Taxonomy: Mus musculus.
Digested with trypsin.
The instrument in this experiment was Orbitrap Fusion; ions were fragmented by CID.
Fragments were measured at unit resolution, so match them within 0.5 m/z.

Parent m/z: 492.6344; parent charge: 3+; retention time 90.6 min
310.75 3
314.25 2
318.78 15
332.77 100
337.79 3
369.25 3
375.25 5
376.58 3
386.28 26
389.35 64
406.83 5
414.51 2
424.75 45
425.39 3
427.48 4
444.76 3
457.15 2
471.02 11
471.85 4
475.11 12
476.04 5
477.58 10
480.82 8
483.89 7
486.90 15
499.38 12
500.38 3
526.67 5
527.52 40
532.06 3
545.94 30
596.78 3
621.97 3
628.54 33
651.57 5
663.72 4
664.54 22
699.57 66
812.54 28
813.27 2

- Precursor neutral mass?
  Evaluating 3 × (m/z − 1.00728) gives 1474.881 Da.

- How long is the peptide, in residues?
  Peptide length = 11 residues.

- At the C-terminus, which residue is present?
  Residue: arginine (R).

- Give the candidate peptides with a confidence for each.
  [TMT6plex]-LALHLAEIPNR - confident, 99%

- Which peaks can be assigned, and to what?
  332.77 b_4^2, 369.25 y_3-NH3, 386.28 y_3, 389.35 b_5^2, 406.83 y_7^2, 414.51 b_2, 424.75 b_6^2, 475.11 y_8^2, 486.90 precursor-H2O^3, 499.38 y_4, 500.38 y_4 isotope, 527.52 b_3, 532.06 y_9^2, 545.94 b_8^2, 628.54 y_5, 651.57 b_10^2, 664.54 b_4, 699.57 y_6, 812.54 y_7

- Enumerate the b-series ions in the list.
  b2, b3, b4, b5, b6, b8 and b10.

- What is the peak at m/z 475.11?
  The signal at m/z 475.11 is annotated y_8^2: the last 8 residues (HLAEIPNR), charge 2+.